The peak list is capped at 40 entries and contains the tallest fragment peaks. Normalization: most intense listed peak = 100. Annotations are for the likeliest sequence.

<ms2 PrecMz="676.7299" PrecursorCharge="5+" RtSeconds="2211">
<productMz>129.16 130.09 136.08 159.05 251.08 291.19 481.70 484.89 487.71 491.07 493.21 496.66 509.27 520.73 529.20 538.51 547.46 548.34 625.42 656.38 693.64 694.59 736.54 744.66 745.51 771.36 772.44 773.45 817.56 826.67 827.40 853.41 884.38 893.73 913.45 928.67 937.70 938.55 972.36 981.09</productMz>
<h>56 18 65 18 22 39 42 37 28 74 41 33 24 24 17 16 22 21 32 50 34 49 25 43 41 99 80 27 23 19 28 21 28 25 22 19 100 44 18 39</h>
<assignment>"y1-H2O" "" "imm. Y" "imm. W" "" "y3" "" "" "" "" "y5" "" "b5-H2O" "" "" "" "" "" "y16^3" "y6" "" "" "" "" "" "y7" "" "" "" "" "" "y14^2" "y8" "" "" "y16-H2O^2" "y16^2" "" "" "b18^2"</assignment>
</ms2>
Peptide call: QGLLDKHGKPTDNTPATWKQDYIDYSDSGK via the M+1 peak (leaning, 80%) / anything else (doubtful, 20%)

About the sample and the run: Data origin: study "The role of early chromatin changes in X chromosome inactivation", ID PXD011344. Organism(s): Mus musculus. Conditions of this sample: strain: TX1072 female embryonic stem cell line or derived clone; material: embryonic stem cell nuclear extract; extract: anti-FLAG immunoprecipitation, on-bead digest. Cleavage enzyme: trypsin. MS2 spectra: HCD, acquired on Orbitrap Fusion. Expect fragment mass errors of up to 0.5 m/z.